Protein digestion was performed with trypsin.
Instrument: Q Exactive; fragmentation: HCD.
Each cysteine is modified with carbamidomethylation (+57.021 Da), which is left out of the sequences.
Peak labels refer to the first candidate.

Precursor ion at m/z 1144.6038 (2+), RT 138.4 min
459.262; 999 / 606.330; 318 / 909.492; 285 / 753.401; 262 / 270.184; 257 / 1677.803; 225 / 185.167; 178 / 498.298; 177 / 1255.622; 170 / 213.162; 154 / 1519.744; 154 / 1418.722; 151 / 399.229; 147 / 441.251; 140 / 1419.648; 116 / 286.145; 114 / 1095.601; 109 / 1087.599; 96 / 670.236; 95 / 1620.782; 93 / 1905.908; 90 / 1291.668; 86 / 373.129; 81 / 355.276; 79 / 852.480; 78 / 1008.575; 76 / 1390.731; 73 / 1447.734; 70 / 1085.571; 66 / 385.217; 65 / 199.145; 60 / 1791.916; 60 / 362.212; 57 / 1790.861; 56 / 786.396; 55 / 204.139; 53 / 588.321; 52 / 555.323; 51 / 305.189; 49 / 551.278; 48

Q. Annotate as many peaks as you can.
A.
204.14 → y2
305.19 → y3
362.21 → y4
459.26 → y5
606.33 → y6
753.40 → y7
852.48 → y8
909.49 → y9
1008.58 → y10
1095.60 → y11
1255.62 → y12
1519.74 → y14
1620.78 → y15
1677.80 → y16
1905.91 → y18
213.16 → b2
270.18 → b3
498.30 → b5
441.25 → y5-H2O
588.32 → y6-H2O
1418.72 → b14-H2O
185.17 → a2
286.15 → internal-GID
399.23 → internal-IGID

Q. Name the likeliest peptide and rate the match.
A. {"VIGIDLGTTYCSVGVFFPGTGK": "very strong"}

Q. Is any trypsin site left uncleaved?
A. The peptide contains none.